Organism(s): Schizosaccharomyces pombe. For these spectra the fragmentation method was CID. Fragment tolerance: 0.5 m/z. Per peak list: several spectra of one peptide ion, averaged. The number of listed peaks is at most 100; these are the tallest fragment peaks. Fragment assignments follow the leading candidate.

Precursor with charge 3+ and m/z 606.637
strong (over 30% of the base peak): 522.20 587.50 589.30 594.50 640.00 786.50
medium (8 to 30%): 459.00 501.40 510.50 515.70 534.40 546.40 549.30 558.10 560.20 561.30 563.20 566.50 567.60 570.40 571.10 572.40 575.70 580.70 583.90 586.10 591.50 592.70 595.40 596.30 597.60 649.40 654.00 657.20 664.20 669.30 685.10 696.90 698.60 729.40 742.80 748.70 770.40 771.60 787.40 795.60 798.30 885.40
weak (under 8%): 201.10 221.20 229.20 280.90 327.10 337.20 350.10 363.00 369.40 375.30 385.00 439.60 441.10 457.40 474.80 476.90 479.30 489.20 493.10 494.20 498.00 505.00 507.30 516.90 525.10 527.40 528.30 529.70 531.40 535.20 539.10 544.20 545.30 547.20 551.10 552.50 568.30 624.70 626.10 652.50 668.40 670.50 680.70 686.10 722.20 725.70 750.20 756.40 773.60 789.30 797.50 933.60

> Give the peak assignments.
522.20,y(4)
669.30,y(5) +F
770.40,y(6) +T
567.60,y(9)++ +LSY
795.60,y(13)++
459.00,b(4)
572.40,b(5) +I
685.10,b(6) +L
798.30,b(7) +L
885.40,b(8) +S
640.00,b(11)-H2O++
201.10,a(2)
786.50,y(13)-H2O++ or b(13)++
686.10,b(6) M+1
771.60,y(6) M+1

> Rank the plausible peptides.
* DIDDILLSYTFFEAR 0.99

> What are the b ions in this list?
b4, b5, b6, b7 and b8.